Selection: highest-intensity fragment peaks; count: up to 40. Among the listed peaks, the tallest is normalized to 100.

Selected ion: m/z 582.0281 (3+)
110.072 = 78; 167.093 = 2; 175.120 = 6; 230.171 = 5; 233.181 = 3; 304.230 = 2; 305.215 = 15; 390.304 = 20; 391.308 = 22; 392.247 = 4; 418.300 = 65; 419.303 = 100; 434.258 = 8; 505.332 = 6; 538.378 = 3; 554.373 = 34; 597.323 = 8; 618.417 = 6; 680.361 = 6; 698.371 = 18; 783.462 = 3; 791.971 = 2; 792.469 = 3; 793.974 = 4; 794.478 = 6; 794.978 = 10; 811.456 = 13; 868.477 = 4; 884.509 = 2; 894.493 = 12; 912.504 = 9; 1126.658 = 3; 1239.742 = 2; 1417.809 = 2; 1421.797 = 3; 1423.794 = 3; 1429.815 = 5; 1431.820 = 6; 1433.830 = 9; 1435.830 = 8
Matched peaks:
ion	m/z
y1	175.12
y6	1126.66
y7	1239.74
b1	392.25
b2	505.33
b3	618.42
cleaved tag	305.22
Best match: [TMTpro]-SIILNEYK[TMTpro]R [probable, 90%]
Molecular formula: C67[13C]14H136N16[15N]4O21 | Theoretical neutral mass: 1743.0540 Da | Bond coverage: 4 of 8 | Protein match: Polyribonucleotide nucleotidyltransferase 1, mitochondrial (Pnpt1, Q8K1R3) | Stretches of unproven order: L4-K8

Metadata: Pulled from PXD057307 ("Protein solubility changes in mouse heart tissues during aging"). Sample from Mus musculus. The sample: material: heart tissue; fraction: 31. Proteins were cut into peptides with trypsin. Spectra were recorded on Q Exactive HF using HCD fragmentation.